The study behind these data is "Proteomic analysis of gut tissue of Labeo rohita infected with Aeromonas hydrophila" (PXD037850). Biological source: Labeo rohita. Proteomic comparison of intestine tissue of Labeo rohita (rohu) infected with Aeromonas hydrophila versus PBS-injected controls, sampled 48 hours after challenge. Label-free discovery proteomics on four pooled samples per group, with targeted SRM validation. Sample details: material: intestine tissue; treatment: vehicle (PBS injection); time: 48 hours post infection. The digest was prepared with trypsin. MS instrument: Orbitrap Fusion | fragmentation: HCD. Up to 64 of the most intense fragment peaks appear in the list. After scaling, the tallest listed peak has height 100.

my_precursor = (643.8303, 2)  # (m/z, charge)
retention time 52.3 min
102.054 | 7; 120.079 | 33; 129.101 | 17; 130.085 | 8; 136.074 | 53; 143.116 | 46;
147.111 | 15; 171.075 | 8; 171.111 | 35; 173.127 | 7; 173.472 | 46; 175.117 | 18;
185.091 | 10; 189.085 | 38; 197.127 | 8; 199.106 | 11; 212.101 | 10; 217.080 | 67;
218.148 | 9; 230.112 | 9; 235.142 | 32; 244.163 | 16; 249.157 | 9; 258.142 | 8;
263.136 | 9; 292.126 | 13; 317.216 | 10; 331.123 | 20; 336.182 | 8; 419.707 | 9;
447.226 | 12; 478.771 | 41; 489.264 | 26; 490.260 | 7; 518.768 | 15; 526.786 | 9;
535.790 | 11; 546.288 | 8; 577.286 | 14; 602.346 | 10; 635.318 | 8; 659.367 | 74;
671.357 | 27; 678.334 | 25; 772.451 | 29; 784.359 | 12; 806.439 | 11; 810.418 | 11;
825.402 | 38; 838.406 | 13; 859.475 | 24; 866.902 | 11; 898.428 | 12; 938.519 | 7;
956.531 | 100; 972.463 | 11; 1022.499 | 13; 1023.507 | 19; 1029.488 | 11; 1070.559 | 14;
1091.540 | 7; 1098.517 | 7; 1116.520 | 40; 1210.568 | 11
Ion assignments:
y_1	147.111
y_2	218.148
y_3	317.216
y_5	489.264
y_6	602.346
y_7	659.367
y_8	772.451
y_9	859.475
y_10	956.531
y_10 2+	478.771
y_11 2+	535.790
b_2	217.080
b_3	331.123
y_1-H2O	129.101
y_1-NH3	130.085
y_10-H2O	938.519
y_11-H2O 2+	526.786
a_2	189.085
prec-NH3 2+	635.318
int PS	185.091
int NP	212.101
imm E	102.054
Potential peptides:
* SENPSLGIGDVAK (prob. 0.99)
Modified residues: none
Chemical formula: C54H91N15O21
Calculated mass: 1285.6514 Da
Error: -4.2 ppm
Share of listed intensity explained: 43%
Bonds covered: 10 of 12
Order not fixed by the main ion series: S1-E2, G9-D10
Likely interfering peptide: AVSGFFTSNAASK [z=2] - b_2 171.111, b_3 258.142, y_5 490.260, y_6 577.286, y_7 678.334, y_8 825.402, y_10 1029.488, y_11 1116.520